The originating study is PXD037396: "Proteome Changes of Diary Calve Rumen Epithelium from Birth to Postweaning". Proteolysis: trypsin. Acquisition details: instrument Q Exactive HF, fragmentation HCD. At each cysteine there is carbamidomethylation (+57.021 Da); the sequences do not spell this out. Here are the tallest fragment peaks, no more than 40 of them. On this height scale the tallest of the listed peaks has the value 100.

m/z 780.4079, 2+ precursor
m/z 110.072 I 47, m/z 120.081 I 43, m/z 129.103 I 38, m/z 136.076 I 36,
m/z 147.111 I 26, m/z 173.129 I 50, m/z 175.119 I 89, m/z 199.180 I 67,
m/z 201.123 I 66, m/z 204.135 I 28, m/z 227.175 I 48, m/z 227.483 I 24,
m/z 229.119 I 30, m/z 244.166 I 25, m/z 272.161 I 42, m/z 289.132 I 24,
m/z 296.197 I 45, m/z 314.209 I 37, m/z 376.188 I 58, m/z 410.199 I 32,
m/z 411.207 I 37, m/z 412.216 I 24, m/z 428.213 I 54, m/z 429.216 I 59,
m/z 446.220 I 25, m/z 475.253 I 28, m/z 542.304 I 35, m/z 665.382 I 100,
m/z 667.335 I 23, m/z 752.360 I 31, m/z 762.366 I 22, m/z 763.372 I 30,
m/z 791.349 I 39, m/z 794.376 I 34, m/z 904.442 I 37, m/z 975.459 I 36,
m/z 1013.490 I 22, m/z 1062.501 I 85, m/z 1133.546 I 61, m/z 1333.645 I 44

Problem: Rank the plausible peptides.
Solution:
1. LLSLASALDDNKDGK: 90%

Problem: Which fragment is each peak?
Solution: 129.10 y1-H2O; 147.11 y1; 199.18 a2; 204.14 y2; 227.18 b2; 272.16 int SLA; 296.20 b3-H2O; 314.21 b3; 667.34 y13++; 791.35 y7; 904.44 y8; 975.46 y9; 1062.50 y10; 1133.55 y11; 1333.65 y13

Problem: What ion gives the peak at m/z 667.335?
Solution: The ion observed at m/z 667.335 is y13++. It represents the last 13 residues (SLASALDDNKDGK), charge 2+.